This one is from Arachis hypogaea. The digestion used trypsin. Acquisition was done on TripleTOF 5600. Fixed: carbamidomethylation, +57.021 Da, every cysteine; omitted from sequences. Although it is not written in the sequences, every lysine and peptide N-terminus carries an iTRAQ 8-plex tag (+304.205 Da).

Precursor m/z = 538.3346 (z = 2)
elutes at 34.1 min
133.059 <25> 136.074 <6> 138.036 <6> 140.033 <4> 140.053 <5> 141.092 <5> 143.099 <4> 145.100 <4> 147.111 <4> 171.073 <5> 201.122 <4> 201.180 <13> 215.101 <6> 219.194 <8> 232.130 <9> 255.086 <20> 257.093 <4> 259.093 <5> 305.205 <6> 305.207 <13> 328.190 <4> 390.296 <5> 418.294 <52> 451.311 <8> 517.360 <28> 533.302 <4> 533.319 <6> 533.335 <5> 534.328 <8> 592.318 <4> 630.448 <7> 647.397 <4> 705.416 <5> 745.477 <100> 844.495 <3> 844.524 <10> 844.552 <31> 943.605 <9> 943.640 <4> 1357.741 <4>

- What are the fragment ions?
  133.06	y1
232.13	y2
418.29	b1
517.36	b2
630.45	b3
745.48	b4
844.55	b5
943.61	b6
215.10	y2-NH3
390.30	a1

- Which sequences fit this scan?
  1. LVLDVVN: 0.99

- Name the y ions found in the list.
  y1 and y2.

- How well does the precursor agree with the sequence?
  Compared with the calculated m/z (538.3369), the error amounts to -4.2 ppm.

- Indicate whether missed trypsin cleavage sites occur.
  Zero missed sites.